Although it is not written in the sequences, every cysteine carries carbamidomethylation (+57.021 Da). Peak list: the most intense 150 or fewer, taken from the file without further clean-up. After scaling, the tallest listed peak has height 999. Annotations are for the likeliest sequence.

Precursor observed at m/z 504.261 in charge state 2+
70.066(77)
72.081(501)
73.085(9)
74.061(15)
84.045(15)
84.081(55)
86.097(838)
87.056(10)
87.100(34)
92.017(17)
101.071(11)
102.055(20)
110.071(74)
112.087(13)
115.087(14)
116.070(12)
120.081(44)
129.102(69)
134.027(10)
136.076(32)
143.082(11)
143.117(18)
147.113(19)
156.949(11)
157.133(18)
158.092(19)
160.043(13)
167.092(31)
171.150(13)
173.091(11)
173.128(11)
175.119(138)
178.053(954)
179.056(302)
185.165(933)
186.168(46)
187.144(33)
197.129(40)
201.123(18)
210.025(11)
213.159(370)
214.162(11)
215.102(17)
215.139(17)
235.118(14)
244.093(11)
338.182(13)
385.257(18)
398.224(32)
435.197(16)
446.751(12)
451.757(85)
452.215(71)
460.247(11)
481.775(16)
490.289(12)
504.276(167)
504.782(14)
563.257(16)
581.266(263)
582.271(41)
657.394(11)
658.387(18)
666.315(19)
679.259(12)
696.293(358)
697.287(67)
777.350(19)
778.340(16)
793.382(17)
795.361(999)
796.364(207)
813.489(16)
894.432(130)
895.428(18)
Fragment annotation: 175.119: y1; 338.182: y2; 581.266: y4; 696.293: y5; 795.361: y6; 894.432: y7; 213.159: b2; 158.092: y1-NH3; 435.197: y3-NH3; 563.257: y4-H2O; 777.350: y6-H2O; 778.340: y6-NH3; 185.165: a2; 215.102: int VD; 244.093: int EN; 72.081: imm V; 84.045: imm E-H2O; 86.097: imm L/I; 87.056: imm N; 102.055: imm E; 112.087: imm R-NH3; 136.076: imm Y; 73.085: imm V isotope; 87.100: imm L/I isotope; 186.168: a2 isotope; 214.162: b2 isotope; 582.271: y4 isotope; 796.364: y6 isotope; 895.428: y7 isotope
Peptide matches:
* LVVDENYR (confidence 99%)
Mods: none
Monoisotopic mass: 1006.5084 Da
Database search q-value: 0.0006
Protein match: NAD(P)(+) transhydrogenase (Si-specific) (RAM_13715, A0A9R0U825)
Observed mass: 1006.507 Da

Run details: The sample derives from Amycolatopsis mediterranei S699. The sample: material: cells. The enzyme used for digestion was trypsin. Spectra were acquired on Q Exactive.